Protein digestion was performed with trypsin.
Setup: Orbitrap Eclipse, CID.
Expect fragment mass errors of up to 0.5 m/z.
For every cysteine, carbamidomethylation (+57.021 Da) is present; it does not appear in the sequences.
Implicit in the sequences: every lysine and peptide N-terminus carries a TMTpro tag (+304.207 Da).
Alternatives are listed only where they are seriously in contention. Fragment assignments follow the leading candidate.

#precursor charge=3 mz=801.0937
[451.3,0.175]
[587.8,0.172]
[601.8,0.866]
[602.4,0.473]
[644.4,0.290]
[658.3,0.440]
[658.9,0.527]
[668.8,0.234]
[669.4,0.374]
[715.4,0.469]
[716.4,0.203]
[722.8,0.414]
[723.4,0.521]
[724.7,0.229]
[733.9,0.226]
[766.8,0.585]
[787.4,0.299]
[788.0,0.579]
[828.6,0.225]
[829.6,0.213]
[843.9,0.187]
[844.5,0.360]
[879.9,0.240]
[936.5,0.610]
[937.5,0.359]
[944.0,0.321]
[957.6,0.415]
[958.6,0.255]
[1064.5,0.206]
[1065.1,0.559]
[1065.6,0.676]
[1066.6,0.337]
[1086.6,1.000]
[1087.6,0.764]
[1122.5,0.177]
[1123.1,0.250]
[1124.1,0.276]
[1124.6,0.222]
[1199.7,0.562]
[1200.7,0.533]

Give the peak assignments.
1086.6 is y9, 601.8 is b8++, 1087.6 is y9 13C, 1065.6 is b7, 936.5 is b6, 1199.7 is y10, 1200.7 is y10 13C, 715.4 is y6, 658.3 is b9++, 957.6 is y8, 722.8 is b10++, 937.5 is b6 13C, 1066.6 is b7 13C, 944.0 is b14++, 787.4 is b11++, 644.4 is y5, 958.6 is y8 13C, 879.9 is b13++, 668.8 is y11++, 733.9 is y12++, 828.6 is y7, 1064.5 is b16++, 716.4 is y6 13C, 843.9 is b12++

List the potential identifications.
FAAQVDEHLEELAQLEVR (confidence 0.99)

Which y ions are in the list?
y5, y6, y7, y8, y9, y10, y11 and y12.

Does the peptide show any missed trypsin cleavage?
It has none.